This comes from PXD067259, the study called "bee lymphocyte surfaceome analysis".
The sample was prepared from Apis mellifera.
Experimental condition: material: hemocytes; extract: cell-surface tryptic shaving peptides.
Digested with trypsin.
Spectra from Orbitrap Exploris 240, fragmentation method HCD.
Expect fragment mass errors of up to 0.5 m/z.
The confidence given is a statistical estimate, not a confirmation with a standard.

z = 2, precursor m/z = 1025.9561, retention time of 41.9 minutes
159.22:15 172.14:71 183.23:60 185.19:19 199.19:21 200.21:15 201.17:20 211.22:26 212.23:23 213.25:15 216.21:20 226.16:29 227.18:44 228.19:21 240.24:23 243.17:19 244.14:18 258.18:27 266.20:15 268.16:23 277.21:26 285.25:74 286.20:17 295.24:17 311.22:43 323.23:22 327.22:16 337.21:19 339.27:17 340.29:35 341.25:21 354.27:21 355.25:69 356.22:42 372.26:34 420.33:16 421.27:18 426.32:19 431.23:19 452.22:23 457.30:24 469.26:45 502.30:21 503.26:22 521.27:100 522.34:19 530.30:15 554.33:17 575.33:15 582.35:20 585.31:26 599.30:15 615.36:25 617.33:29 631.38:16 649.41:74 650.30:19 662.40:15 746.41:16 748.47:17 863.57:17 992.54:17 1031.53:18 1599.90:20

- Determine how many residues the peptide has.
  A total of 17 residues.

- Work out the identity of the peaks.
  295.24 is y2 +EM(ox), 521.27 is y4 +PE, 649.41 is y5 +K, 748.47 is y6 +V, 172.14 is b2 +NG, 285.25 is b3 +I, 372.26 is b4 +S, 469.26 is b5 +P, 277.21 is y2-H2O, 503.26 is y4-H2O, 631.38 is y5-H2O, 268.16 is b3-NH3, 354.27 is b4-H2O, 355.25 is b4-NH3, 452.22 is b5-NH3, 1599.90 is a14, 159.22 is imm. W, 522.34 is y4 isotope, 650.30 is y5 isotope

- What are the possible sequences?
  NGISPEQFDEWVKPEEM(ox) (firm)

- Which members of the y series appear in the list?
  y2, y4, y5 and y6.

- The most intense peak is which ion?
  At m/z 521.27 the ion is y4, which denotes the last 4 residues (PEEM), charge 1+.

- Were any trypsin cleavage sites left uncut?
  No, none.